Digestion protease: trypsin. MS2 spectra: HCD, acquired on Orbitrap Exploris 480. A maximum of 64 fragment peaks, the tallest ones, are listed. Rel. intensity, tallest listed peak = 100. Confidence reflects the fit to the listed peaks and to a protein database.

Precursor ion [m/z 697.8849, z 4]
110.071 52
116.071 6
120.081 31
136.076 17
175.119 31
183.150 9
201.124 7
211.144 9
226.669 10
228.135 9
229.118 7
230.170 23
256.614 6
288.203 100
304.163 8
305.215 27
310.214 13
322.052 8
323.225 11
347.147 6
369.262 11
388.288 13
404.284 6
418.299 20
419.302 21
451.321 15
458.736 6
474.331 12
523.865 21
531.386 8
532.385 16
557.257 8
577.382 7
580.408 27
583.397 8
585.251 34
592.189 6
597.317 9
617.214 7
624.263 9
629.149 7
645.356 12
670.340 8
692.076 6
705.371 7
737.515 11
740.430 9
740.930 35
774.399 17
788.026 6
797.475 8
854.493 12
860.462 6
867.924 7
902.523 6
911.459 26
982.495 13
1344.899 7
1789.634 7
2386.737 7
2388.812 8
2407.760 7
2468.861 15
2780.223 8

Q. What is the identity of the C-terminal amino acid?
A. R, that is, arginine.

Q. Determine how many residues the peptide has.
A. 19 residues.

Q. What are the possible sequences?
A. (tmtpro)-K(tmtpro)PLVLC(mmts)GDLNVAHEEIDLR
Confidence: firm

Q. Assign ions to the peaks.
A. 175.119: y1; 288.203: y2; 645.356: y5; 774.399: y6; 911.459: y7; 982.495: y8; 737.515: b1; 369.262: b1 2+; 474.331: b3 2+; 523.865: b4 2+; 580.408: b5 2+; 740.930: b8 2+; 797.475: b9 2+; 854.493: b10 2+; 183.150: internal PL-CO; 201.124: internal DL-CO; 211.144: internal PL; 228.135: internal LN; 229.118: internal DL; 310.214: internal PLV; 322.052: internal C(mmts)GD; 110.071: Imm-H; 305.215: whole tag